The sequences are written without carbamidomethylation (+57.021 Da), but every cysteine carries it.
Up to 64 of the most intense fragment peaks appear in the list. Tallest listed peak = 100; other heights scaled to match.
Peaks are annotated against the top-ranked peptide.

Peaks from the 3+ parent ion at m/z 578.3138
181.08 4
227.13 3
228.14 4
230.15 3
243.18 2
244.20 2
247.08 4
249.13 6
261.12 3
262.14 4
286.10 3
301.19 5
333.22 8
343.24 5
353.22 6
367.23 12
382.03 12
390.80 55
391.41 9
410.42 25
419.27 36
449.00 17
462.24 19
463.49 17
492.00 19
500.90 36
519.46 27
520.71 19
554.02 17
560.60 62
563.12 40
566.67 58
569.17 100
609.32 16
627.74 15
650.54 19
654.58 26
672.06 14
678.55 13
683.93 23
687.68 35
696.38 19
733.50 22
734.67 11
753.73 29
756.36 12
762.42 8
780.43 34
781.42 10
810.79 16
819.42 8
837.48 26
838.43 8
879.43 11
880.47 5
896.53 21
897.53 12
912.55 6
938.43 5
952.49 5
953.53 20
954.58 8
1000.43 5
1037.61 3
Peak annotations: 181.08 (y1 +R(+6)), 367.23 (y3 +GE), 780.43 (y7), 390.80 (y7 2+), 837.48 (y8 +G), 419.27 (y8 2+), 1000.43 (y9 +Y), 500.90 (y9 2+), 687.68 (y12 2+ +PYI), 753.73 (y13 2+ +K(+4)), 810.79 (y14 2+ +N), 228.14 (b2 +LN), 733.50 (b6), 896.53 (b7 +Y), 449.00 (b7 2+), 953.53 (b8 +G), 683.93 (b12 2+), 762.42 (y7-H2O), 819.42 (y8-H2O), 410.42 (y8-H2O 2+), 678.55 (y12-H2O 2+), 343.24 (b3-NH3), 734.67 (b6 isotope), 781.42 (y7 isotope), 838.43 (y8 isotope), 897.53 (b7 isotope), 954.58 (b8 isotope)
ID: LNK(+4)PYIYGPTSQGER(+6)
Reliability: 0.99
Molecular formula: C71[13C]6H115[2H]4N21O24 | Monoisotopic mass: 1731.9189 Da | Error: +0.4 ppm | From protein: General transcription and DNA repair factor IIH helicase/translocase subunit XPB (ERCC3, P19447) | Taxon: Homo sapiens | Precursor neutral mass: 1731.920 Da | Stretches of unproven order: P4-I6, P9-Q12, G13-E14

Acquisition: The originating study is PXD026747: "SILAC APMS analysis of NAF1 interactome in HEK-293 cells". Organism: Homo sapiens. Conditions of this sample: strain: Flp-In T-REx 293; material: cells; time: 3 h induction. Proteolytic enzyme: trypsin. These spectra were measured on LTQ Orbitrap Elite. Expect fragment mass errors of up to 0.5 m/z.